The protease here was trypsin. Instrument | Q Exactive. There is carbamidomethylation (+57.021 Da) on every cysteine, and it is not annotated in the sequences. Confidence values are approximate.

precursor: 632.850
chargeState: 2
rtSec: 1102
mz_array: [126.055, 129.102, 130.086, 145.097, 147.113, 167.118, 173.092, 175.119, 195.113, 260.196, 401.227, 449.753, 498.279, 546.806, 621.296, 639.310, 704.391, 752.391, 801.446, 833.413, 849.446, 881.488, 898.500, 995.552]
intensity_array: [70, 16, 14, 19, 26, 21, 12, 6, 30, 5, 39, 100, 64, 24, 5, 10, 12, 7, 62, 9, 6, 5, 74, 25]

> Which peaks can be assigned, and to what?
129.102 y1-H2O, 130.086 y1-NH3, 145.097 a2, 147.113 y1, 167.118 int PP-CO, 173.092 b2, 195.113 int PP, 260.196 y2, 401.227 y8²⁺, 449.753 y9²⁺, 498.279 y10²⁺, 546.806 y11²⁺, 704.391 y7, 801.446 y8, 898.500 y9, 995.552 y10

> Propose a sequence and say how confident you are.
TAPPPPGASQTIK (very strong, 99%)

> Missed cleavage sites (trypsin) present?
No.